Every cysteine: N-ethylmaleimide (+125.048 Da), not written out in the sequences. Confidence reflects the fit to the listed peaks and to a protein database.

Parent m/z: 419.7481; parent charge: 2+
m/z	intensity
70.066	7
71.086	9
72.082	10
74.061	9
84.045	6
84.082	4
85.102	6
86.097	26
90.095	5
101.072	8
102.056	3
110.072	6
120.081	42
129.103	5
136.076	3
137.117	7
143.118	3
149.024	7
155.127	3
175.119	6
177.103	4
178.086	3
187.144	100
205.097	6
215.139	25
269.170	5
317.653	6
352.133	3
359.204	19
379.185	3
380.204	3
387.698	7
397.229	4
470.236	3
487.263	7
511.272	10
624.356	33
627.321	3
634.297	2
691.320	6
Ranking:
1) TIINQNK[Label:13C(6)15N(2)] (0.99)
PTMs: a heavy SILAC label on K7 | Molecular formula: C29[13C]6H63N9[15N]2O12 | Share of listed intensity explained: 57% | Bond coverage: 5 of 6 | Precursor neutral mass: 837.482 Da
Fragment matches: a(1) (74.061), imm. Q-NH3 (84.045), imm. L/I (86.097), imm. Q (101.072), y(1)-H2O (137.117), y(1) (155.127), a(2) (187.144), b(2) (215.139), y(2) (269.170), y(3)-NH3 (380.204), y(3) (397.229), internal INQN (470.236), y(4) (511.272), y(5) (624.356)

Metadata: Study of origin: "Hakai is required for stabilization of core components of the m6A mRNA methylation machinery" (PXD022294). Sample origin: Drosophila melanogaster. Recorded for this sample: strain: S2R+; material: cells; silac mix: Hakai knockdown (heavy) vs lacZ control knockdown (light), forward. Proteolytic enzyme: trypsin. Acquired on Q Exactive Plus with HCD.